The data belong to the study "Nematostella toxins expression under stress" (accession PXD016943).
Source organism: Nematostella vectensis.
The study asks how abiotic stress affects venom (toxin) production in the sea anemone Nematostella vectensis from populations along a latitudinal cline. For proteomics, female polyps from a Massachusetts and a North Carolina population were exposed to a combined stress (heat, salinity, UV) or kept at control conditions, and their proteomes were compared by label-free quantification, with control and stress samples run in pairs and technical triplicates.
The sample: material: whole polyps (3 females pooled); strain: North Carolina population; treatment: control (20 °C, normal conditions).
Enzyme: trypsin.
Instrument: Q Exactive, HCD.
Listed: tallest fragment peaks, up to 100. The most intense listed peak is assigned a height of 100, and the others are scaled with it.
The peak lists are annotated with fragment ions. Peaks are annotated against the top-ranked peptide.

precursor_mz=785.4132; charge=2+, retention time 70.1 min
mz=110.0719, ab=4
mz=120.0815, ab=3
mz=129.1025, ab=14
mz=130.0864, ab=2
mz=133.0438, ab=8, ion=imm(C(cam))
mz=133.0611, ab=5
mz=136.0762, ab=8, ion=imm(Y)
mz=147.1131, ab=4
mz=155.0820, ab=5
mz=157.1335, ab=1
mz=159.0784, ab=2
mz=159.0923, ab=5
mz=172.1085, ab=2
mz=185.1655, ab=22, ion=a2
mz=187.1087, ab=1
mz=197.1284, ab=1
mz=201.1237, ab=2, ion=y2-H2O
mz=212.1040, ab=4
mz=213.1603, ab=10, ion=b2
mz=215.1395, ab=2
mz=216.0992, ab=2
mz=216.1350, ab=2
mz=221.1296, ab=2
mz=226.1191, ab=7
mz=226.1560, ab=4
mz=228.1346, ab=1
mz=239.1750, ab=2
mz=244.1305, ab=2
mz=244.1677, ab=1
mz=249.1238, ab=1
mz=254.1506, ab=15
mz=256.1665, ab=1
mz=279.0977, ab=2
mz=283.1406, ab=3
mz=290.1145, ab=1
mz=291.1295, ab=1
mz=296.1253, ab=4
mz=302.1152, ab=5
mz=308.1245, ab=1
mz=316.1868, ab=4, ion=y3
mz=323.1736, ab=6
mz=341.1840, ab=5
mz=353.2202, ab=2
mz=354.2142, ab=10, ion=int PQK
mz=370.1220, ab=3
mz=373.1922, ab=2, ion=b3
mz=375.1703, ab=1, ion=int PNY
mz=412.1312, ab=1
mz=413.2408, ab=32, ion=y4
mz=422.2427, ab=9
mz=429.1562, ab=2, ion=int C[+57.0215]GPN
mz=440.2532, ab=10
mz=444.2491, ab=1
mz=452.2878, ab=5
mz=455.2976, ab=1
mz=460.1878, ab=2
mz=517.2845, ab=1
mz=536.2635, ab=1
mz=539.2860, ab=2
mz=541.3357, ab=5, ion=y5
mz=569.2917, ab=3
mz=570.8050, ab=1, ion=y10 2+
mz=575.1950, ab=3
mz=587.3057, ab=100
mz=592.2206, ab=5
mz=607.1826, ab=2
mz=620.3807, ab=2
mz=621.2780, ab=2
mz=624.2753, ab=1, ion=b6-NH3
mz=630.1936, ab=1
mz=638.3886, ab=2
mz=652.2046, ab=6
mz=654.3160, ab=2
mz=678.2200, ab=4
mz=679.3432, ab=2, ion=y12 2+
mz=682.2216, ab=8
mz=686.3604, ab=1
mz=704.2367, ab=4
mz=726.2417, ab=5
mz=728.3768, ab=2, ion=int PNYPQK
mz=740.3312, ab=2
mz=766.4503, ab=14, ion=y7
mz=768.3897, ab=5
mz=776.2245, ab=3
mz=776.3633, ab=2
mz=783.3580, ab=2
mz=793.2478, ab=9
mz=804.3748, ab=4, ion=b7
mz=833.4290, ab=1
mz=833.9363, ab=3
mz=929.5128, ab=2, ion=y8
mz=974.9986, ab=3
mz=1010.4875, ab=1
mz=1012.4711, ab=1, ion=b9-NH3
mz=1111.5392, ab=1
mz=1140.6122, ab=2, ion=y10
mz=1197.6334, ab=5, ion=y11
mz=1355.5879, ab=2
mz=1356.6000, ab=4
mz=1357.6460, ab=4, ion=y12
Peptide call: IVC[+57.0215]GPNYPQKPPTV
Match confidence: 99%
Mods: carbamidomethylation on C3
Molecular formula: C71H112N18O20S
Error: +6.2 ppm
Intensity explained: 29%
Protein match: UBC core domain-containing protein (NEMVEDRAFT_v1g195236, A7T0T9)
Protein positions: 66-79
Organism: Nematostella vectensis
Order taken from the database: I1-V2, P5-N6, P8-Q9, P12-V14